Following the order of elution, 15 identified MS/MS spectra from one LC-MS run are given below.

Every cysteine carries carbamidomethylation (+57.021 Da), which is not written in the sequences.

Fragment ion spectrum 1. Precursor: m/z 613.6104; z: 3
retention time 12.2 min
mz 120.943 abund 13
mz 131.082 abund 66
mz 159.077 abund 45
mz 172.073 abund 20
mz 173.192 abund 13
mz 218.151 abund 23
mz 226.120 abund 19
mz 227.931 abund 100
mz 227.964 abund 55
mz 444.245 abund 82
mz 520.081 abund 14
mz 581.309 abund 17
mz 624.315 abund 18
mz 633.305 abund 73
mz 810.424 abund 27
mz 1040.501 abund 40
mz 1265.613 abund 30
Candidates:
#1 SAGNEDPQTETQHPEAK | strong
Bonds covered: 6 of 16
Annotation: 131.082 a2; 159.077 b2; 172.073 internal GN; 218.151 y2; 226.120 internal PQ; 444.245 y4; 581.309 y5; 633.305 y11^2; 1040.501 y9; 1265.613 y11

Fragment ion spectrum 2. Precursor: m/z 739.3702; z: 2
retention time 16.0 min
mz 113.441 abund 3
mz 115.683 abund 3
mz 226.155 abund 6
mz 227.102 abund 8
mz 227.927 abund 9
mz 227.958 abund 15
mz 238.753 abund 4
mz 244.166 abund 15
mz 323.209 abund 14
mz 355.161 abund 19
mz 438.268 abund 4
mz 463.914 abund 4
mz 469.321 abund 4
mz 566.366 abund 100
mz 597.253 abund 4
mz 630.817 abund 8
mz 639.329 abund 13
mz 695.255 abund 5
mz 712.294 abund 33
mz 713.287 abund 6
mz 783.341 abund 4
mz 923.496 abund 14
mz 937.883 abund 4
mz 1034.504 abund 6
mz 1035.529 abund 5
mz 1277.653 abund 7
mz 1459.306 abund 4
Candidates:
#1 [+42.0106]-SAPEQGGQDPPKPK | strong
Bonds covered: 4 of 13
Annotation: 226.155 y2-18; 227.102 internal PE; 244.166 y2; 323.209 internal PPK; 355.161 internal PEQ; 566.366 y5; 630.817 y12-17^2; 639.329 y12^2; 923.496 y9; 1277.653 y12

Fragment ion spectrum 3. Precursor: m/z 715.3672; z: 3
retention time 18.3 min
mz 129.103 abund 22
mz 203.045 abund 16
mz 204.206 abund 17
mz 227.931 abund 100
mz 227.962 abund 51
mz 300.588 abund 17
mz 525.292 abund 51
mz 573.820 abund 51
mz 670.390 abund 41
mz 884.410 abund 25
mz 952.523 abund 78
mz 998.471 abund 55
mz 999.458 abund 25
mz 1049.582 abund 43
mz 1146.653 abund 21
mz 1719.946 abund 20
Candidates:
#1 KQQQQDQNPPPANPQGQLK | strong
Bonds covered: 4 of 18
Annotation: 129.103 y1-18; 525.292 y10^2; 573.820 y11^2; 670.390 y6; 952.523 y9; 998.471 b8; 1049.582 y10

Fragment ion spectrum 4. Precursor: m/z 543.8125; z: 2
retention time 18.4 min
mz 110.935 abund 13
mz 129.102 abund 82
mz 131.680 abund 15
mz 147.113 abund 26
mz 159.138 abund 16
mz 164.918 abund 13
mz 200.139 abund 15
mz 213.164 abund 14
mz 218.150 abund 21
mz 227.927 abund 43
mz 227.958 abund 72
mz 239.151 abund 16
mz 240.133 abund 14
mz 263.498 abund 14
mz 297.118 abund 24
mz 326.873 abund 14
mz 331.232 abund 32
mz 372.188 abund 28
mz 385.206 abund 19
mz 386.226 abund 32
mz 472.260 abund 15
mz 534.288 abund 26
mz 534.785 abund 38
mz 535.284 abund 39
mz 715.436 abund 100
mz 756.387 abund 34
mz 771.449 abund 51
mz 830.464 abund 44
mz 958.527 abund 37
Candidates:
#1 KQDPSTVLAK | very strong
Bonds covered: 6 of 9
Annotation: 129.102 y1-18; 147.113 y1; 200.139 y2-18; 218.150 y2; 239.151 b2-18; 240.133 b2-17; 331.232 y3; 372.188 b3; 385.206 internal PSTV; 715.436 y7; 756.387 b7; 830.464 y8; 958.527 y9

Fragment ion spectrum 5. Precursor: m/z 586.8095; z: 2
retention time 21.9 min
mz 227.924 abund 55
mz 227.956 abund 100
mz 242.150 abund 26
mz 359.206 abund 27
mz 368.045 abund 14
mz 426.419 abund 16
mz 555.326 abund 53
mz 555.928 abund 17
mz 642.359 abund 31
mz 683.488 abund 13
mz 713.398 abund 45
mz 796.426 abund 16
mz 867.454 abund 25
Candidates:
#1 AAVAM[+15.9949]ASPVPSR | strong
Bonds covered: 5 of 11
Annotation: 242.150 b3; 359.206 y3; 555.326 y5; 642.359 y6; 713.398 y7

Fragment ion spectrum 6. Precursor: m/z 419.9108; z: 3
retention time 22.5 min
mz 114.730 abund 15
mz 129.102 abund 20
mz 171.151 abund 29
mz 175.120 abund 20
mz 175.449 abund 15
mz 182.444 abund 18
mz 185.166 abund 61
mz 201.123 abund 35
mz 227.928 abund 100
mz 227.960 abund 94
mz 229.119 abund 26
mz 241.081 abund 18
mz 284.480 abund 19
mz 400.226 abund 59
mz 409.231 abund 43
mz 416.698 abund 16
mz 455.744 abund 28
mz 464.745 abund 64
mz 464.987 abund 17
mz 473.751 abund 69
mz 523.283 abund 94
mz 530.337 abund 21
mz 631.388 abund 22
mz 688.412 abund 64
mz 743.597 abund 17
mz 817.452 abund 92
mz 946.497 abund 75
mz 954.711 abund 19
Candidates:
#1 IVVEEGTKNIR | very strong
Bonds covered: 7 of 10
Annotation: 175.120 y1; 185.166 a2; 201.123 internal VE-28; 229.119 internal VE; 400.226 y7-18^2; 409.231 y7^2; 464.745 y8-18^2; 473.751 y8^2; 523.283 y9^2; 530.337 y4; 631.388 y5; 688.412 y6; 817.452 y7; 946.497 y8

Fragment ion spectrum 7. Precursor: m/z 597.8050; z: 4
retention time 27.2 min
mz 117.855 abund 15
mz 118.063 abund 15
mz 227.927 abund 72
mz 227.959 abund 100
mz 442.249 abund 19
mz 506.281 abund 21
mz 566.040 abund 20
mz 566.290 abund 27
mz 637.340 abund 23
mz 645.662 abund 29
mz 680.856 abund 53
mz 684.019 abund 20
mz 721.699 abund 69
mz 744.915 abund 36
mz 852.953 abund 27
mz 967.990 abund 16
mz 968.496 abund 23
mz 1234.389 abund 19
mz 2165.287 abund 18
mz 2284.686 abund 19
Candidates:
#1 AGPDLTESEKSYVQPQAQQRR | strong
Bonds covered: 8 of 20
Annotation: 442.249 y7^2; 506.281 y8^2; 637.340 y10^2; 645.662 y16^3; 680.856 y11^2; 721.699 y18^3; 744.915 y12^2; 852.953 y14^2; 967.990 y16^2; 968.496 y16^2 iso1

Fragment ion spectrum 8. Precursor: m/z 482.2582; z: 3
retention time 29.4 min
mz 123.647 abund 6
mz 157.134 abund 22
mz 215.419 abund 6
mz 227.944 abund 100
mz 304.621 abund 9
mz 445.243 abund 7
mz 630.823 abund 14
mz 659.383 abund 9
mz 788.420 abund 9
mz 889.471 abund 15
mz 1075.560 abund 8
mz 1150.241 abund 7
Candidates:
#1 ALGQWTEEKVQR | strong
Bonds covered: 5 of 11
Annotation: 157.134 a2; 445.243 y7^2; 630.823 y10^2; 659.383 y5; 788.420 y6; 889.471 y7; 1075.560 y8

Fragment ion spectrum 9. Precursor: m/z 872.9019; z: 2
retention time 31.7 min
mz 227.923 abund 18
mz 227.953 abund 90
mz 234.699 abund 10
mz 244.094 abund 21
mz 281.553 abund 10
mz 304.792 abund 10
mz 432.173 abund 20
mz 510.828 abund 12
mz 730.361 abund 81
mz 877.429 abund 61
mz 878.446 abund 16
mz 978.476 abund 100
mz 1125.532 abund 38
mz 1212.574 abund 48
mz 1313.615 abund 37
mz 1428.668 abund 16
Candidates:
#1 TSQDTSFTFGGQNQAR | strong
Bonds covered: 7 of 15
Annotation: 244.094 internal QD; 432.173 b4; 730.361 y7; 877.429 y8; 978.476 y9; 1125.532 y10; 1212.574 y11; 1313.615 y12; 1428.668 y13

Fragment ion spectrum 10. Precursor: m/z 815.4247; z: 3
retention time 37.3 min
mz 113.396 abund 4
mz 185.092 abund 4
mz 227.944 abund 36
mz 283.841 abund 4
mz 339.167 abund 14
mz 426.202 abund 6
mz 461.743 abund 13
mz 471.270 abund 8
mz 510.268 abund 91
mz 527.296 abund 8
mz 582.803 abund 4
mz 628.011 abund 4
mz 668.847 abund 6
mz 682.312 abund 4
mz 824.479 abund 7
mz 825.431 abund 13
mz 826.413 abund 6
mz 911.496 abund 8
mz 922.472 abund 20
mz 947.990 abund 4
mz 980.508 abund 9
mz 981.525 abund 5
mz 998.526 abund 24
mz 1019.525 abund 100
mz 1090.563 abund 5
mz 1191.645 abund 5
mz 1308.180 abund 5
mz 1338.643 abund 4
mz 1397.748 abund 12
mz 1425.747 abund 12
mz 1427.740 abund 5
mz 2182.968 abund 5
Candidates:
#1 AADRLPSLSSPSATAPPGPAEGAAPR | strong
Bonds covered: 9 of 25
Annotation: 185.092 internal PS; 426.202 internal PAEGA; 461.743 y10^2; 471.270 y5; 510.268 y11^2; 527.296 b5; 582.803 b12-18^2; 668.847 b14-18^2; 824.479 b8; 825.431 y9; 911.496 b9; 922.472 y10; 980.508 b10-18; 998.526 b10; 1019.525 y11; 1090.563 y12; 1397.748 a15; 1425.747 b15

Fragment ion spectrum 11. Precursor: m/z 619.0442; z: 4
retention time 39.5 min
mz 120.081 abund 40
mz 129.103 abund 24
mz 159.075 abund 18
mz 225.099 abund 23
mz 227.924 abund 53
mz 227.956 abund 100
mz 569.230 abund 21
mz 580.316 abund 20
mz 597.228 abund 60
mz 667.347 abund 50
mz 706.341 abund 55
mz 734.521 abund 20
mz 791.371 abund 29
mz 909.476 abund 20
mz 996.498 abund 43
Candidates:
#1 SHSSSTFGTGLGDDKSEISELYR | strong
Bonds covered: 6 of 22
Annotation: 120.081 immonium F; 225.099 b2; 569.230 b6-18; 580.316 y4; 667.347 y5; 706.341 y12^2; 909.476 y7; 996.498 y8

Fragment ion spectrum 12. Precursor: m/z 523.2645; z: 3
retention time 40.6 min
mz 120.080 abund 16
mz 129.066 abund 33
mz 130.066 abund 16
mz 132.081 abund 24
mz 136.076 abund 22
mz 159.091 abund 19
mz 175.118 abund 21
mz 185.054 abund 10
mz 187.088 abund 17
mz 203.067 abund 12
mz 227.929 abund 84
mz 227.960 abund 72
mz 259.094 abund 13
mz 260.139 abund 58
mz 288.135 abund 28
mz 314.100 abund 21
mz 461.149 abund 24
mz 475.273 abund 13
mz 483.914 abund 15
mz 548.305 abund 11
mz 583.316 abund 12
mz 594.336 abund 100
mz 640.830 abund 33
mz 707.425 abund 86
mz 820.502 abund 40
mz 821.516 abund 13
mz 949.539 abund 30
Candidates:
#1 TWDSEELLAGYKR | very strong
Bonds covered: 7 of 12
Annotation: 129.066 internal AG; 136.076 immonium Y; 159.091 immonium W; 175.118 y1; 185.054 internal DS-18; 203.067 internal DS; 259.094 internal EE; 260.139 a2; 288.135 b2; 461.149 internal DSEE; 475.273 y8^2; 583.316 y10^2; 594.336 y5; 640.830 y11^2; 707.425 y6; 820.502 y7; 949.539 y8

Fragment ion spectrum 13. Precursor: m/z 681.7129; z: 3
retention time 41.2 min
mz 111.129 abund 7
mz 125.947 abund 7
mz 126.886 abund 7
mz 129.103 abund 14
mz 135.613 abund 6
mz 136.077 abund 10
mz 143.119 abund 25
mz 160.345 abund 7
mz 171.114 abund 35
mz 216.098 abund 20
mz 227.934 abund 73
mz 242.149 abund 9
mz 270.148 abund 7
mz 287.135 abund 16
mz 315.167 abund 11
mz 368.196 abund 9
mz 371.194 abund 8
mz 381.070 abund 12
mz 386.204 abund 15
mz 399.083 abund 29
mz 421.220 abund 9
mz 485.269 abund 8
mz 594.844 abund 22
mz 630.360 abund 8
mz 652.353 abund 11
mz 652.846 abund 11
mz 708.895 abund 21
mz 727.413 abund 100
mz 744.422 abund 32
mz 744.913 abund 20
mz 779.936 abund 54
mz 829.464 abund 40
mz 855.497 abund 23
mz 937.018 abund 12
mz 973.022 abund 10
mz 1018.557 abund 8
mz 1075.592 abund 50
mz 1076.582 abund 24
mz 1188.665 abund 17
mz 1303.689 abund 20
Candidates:
#1 VASQVAALDLGYKPGVEAVR | very strong
Bonds covered: 12 of 19
Annotation: 136.077 immonium Y; 143.119 a2; 171.114 b2; 216.098 internal SQ; 242.149 internal VAA; 287.135 internal ASQ; 315.167 internal SQV; 368.196 b4-18; 371.194 internal AALD; 386.204 b4; 485.269 b5; 594.844 y11^2; 630.360 y6; 652.353 y12^2; 708.895 y13^2; 727.413 y7; 744.422 y14^2; 779.936 y15^2; 829.464 y16^2; 855.497 y8; 937.018 y18^2; 1018.557 y9; 1075.592 y10; 1188.665 y11; 1303.689 y12

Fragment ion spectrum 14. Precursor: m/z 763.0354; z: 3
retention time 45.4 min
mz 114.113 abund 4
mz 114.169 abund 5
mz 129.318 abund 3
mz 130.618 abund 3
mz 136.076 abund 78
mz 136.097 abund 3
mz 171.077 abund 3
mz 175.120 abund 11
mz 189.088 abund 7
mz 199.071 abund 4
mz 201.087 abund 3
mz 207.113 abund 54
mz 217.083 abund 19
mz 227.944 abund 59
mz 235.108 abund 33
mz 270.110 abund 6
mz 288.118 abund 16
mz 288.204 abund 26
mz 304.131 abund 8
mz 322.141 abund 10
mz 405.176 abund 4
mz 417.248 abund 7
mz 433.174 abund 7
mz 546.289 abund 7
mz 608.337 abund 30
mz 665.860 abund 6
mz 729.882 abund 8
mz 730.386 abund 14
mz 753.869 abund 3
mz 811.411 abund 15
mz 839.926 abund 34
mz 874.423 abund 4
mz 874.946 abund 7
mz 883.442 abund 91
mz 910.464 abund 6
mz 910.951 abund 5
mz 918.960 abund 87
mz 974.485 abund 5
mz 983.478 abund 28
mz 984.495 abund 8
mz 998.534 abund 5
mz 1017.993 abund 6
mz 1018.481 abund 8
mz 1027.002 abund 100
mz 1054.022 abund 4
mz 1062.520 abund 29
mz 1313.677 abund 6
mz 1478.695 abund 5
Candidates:
#1 YASEASGYQDSIARLEEEIR | very strong
Bonds covered: 14 of 19
Annotation: 136.076 immonium Y; 175.120 y1; 189.088 internal SE-28; 199.071 internal SE-18; 201.087 internal EA; 207.113 a2; 217.083 internal SE; 235.108 b2; 270.110 internal ASE-18; 288.118 internal ASE; 288.204 y2; 304.131 b3-18; 322.141 b3; 417.248 y3; 433.174 b4-18; 546.289 y4; 608.337 y10^2; 665.860 y11^2; 729.882 y12^2; 730.386 y12^2 iso1; 811.411 y13^2; 839.926 y14^2; 883.442 y15^2; 918.960 y16^2; 974.485 y17-18^2; 983.478 y17^2; 998.534 y8-17; 1017.993 y18-18^2; 1018.481 y18-17^2; 1027.002 y18^2; 1062.520 y19^2; 1313.677 y11-17

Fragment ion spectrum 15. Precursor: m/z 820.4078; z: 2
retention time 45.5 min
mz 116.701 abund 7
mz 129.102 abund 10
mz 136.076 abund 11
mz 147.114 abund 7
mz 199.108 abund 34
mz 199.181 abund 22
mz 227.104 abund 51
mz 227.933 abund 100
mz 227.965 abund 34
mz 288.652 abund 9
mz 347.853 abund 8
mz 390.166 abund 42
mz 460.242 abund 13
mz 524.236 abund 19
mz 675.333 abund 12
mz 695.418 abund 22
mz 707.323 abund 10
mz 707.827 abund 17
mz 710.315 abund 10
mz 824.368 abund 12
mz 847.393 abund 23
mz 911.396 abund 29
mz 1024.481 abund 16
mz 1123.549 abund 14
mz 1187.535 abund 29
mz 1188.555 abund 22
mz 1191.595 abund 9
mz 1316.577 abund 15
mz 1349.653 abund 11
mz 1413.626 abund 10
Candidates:
#1 ILPEYLSNWTM[+15.9949]EK | very strong
Bonds covered: 9 of 12
Annotation: 129.102 y1-18; 136.076 immonium Y; 147.114 y1; 199.181 a2; 390.166 internal PEY; 460.242 y4-64; 524.236 y4; 707.323 y11^2; 710.315 y5; 824.368 y6; 847.393 y7-64; 911.396 y7; 1024.481 y8; 1187.535 y9; 1316.577 y10; 1413.626 y11

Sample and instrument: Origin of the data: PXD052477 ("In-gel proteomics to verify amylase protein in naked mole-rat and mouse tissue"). Species listed for the study: Mus musculus and Heterocephalus glaber. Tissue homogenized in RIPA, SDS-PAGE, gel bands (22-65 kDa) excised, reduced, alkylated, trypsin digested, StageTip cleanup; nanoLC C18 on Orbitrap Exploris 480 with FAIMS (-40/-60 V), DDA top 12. Conditions of this sample: extract: in-gel tryptic digest. For digestion, trypsin was used. Acquisition details: instrument Orbitrap Exploris 480, fragmentation HCD.